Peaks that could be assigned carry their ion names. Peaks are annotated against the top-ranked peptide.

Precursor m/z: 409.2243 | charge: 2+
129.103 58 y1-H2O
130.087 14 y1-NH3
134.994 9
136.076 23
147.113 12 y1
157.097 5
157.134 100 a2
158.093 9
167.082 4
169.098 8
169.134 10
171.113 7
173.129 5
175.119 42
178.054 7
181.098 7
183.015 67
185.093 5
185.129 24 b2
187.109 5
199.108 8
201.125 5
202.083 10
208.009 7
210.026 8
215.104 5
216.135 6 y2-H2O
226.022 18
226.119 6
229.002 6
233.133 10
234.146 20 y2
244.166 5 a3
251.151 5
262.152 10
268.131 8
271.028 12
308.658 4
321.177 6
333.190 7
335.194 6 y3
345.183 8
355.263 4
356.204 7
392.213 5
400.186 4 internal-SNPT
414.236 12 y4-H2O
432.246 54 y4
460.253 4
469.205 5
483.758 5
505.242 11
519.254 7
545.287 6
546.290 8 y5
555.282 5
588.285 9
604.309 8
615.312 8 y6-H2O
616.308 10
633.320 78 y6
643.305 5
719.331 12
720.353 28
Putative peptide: ALSNPTSK, probability 0.99
Molecular formula: C34H60N10O13 | Calculated monoisotopic mass: 816.4341 Da | Error: -0.1 ppm | Intensity explained: 46%

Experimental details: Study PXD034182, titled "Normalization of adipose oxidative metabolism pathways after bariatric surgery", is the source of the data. Taxon: Homo sapiens. Recorded for this sample: material: subcutaneous abdominal adipose tissue; clinical group: morbid obesity; time: baseline (at surgery). Proteins were cut into peptides with trypsin. Tandem mass spectra were obtained on Q Exactive HF by means of HCD fragmentation.